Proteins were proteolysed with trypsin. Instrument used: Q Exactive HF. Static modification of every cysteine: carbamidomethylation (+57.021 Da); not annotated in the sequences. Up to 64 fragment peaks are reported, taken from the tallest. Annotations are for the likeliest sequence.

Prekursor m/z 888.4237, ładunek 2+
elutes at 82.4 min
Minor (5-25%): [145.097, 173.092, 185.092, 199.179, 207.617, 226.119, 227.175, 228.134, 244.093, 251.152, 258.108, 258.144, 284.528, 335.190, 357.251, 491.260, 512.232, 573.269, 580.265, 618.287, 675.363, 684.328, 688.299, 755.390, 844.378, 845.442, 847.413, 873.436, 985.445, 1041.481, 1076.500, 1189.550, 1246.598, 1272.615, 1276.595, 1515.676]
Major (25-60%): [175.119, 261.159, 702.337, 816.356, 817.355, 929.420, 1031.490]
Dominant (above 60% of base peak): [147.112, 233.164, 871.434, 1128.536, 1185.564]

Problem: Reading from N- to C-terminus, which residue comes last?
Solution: It is lysine (K).

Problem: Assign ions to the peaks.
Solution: 147.112: y1 +K, 675.363: y6, 847.413: y8 +GD, 1031.490: y10 +PS, 1128.536: y11 +P, 1185.564: y12 +G, 1272.615: y13 +S, 1515.676: y15 +DQ, 261.159: b2 +FL, 929.420: b9, 573.269: b5-H2O, 233.164: a2

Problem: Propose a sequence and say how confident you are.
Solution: FLDQSGPPSGDVNSLDK
Reliability: 0.99